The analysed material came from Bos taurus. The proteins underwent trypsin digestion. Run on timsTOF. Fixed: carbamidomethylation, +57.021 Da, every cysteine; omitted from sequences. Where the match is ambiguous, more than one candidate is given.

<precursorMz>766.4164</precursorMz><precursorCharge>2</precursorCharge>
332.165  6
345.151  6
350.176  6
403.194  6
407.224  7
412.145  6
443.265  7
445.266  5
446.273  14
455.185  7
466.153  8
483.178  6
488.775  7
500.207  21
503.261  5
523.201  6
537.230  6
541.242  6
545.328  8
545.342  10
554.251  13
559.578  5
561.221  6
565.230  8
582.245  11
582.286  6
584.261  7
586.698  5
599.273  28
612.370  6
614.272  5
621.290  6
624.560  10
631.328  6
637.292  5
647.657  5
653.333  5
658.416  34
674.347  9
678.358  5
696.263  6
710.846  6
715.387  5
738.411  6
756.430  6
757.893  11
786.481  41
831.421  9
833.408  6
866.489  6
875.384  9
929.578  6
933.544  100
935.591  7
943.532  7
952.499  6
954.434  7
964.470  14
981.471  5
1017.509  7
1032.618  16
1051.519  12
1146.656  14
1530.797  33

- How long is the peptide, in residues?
  14 residues in total.

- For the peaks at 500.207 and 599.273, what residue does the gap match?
  The observed gap, 99.066, agrees with the residue mass of valine (V), 99.068.

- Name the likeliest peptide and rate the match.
  AAENNVFQLVATVR (firm)

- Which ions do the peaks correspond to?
  y4 at 446.273, b5-NH3 at 483.178, b5 at 500.207, y5 at 545.342, b6-NH3 at 582.245, b6 at 599.273, y6 at 658.416, precursor-NH3++ at 757.893, y7 at 786.481, y8 at 933.544, y9 at 1032.618, y10 at 1146.656

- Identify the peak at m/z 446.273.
  The identity of the m/z 446.273 peak is y4: the last 4 residues (ATVR), charge 1+.

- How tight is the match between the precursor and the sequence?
  The calculated value is m/z 766.4150, and the resulting error is +1.8 ppm.